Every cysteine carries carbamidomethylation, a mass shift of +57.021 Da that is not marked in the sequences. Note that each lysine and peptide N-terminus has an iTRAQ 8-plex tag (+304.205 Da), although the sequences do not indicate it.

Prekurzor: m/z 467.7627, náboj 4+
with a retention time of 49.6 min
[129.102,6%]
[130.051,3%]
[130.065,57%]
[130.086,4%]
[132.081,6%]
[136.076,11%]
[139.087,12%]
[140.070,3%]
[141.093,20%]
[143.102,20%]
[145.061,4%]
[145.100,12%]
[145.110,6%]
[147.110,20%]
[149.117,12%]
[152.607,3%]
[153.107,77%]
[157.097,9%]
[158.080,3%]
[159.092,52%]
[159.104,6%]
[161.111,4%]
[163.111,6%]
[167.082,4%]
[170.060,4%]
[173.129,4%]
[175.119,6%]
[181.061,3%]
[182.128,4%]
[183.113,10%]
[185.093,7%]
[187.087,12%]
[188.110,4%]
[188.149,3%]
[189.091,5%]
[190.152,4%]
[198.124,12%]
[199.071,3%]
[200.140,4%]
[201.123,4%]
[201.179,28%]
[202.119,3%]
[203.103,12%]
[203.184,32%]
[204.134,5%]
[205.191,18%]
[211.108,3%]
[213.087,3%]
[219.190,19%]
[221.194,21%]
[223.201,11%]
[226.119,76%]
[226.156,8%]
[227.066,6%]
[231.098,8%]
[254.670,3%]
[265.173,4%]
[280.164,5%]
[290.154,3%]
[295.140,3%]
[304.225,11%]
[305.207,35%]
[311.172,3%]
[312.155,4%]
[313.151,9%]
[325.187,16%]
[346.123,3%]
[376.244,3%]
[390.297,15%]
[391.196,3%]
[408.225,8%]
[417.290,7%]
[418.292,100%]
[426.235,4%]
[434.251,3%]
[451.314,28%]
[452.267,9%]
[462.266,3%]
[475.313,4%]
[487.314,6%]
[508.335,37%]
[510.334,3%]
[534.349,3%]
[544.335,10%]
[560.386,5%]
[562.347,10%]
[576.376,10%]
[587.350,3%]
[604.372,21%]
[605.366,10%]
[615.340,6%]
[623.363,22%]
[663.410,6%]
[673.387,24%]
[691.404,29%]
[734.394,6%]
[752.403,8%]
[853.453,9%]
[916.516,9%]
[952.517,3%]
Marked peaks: 451.314 y1, 508.335 y2, 254.670 y2(2+), 623.363 y3, 752.403 y4, 853.453 y5, 952.517 y6, 418.292 b1, 604.372 b2, 691.404 b3, 916.516 b5, 734.394 y4-18, 673.387 b3-18, 390.297 a1, 576.376 a2, 663.410 a3, 295.140 SPQ-18 internal, 313.151 SPQ internal, 346.123 TED internal, 159.092 W immonium
Suggested sequence: LWSPQVTEDGK - secure, 99%
Theoretical neutral mass: 1867.0301 Da; Share of listed intensity explained: 32%; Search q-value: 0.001; Measured neutral mass: 1867.022 Da; Residues the ladder does not order: P4-Q5

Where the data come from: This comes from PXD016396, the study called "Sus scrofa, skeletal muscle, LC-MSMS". The sample originates from Sus scrofa domesticus. Conditions of this sample: run type: fraction series; strain: Duroc x Landrace x Large White crossbred; material: longissimus dorsi skeletal muscle; multiplexed diets: control (1.31% lysine), lysine deficiency (0.83% lysine), lysine rescue, pooled reference; fraction: 12. Digestion enzyme: trypsin. Mass spectrometer Orbitrap Fusion, fragmentation HCD.